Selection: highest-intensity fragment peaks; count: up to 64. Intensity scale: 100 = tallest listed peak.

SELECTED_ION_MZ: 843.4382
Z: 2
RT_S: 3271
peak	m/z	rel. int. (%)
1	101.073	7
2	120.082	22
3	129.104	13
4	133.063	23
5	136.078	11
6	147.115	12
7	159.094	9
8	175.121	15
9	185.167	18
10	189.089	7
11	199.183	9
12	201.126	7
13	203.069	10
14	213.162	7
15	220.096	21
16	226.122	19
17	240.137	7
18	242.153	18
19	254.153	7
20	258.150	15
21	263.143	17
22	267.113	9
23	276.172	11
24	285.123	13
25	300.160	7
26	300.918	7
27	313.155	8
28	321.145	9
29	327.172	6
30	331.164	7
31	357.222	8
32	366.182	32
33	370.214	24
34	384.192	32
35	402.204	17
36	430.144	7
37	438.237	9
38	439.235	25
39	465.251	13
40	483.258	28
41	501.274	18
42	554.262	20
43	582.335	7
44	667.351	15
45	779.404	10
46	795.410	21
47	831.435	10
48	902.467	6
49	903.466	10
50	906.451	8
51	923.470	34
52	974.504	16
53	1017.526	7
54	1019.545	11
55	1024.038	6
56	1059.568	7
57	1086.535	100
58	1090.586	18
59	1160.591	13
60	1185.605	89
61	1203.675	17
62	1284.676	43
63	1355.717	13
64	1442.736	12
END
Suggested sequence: GSVSAVVYQQLDYTR, 99%
Modifications: none | Error: +11.7 ppm | Share of listed intensity explained: 61% | Backbone bonds with an ion: 12 of 14 | Order not fixed by the main ion series: G1-V3
Ion assignments: 175.12: y(1); 276.17: y(2); 439.24: y(3); 554.26: y(4); 667.35: y(5); 795.41: y(6); 923.47: y(7); 1086.54: y(8); 1185.61: y(9); 1284.68: y(10); 1355.72: y(11); 1442.74: y(12); 331.16: b(4); 402.20: b(5); 501.27: b(6); 906.45: y(7)-NH3; 226.12: b(3)-H2O; 313.16: b(4)-H2O; 384.19: b(5)-H2O; 483.26: b(6)-H2O; 582.34: b(7)-H2O; 240.14: int VSA-H2O; 242.15: int QL; 258.15: int VSA; 263.14: int VY; 370.21: int QQL; 101.07: immonium Q; 136.08: immonium Y

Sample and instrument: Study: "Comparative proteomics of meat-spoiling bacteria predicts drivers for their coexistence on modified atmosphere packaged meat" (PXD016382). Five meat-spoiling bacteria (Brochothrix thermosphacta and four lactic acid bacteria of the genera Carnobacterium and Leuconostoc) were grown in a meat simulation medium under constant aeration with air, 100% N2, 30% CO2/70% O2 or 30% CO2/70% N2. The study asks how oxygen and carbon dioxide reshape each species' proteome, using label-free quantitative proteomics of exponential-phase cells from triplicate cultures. Sample conditions: material: bacterial cells; medium: meat simulation medium; time: exponential growth phase. The proteins underwent trypsin digestion. Data were collected with HCD fragmentation on Q Exactive HF-X.